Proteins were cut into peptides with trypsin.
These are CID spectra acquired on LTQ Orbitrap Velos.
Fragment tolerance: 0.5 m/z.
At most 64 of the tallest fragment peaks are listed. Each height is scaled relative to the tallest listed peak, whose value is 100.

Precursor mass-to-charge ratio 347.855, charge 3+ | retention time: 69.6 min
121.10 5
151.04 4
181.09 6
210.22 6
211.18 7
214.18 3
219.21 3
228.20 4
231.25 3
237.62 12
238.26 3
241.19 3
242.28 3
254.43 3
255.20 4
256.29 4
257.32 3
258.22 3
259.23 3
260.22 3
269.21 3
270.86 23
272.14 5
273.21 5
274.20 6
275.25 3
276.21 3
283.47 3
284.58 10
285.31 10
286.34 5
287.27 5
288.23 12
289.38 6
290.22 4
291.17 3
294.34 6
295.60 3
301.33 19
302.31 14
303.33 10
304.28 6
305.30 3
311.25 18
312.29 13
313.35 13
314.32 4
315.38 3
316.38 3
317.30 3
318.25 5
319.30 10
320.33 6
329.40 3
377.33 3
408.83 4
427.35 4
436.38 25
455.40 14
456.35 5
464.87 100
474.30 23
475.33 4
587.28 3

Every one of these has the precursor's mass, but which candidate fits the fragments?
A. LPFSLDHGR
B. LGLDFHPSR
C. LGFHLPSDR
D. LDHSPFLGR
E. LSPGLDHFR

Chosen: C (LGFHLPSDR). The b and y ions that match come to 3 for A, 3 for B, 12 for C, 3 for D and 2 for E.

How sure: secure
Ions assigned: 237.62 is y4^2; 284.58 is b5^2; 318.25 is b3; 436.38 is y7^2; 455.40 is b4; 456.35 is b4 13C; 464.87 is y8^2; 474.30 is y4; 475.33 is y4 13C; 587.28 is y5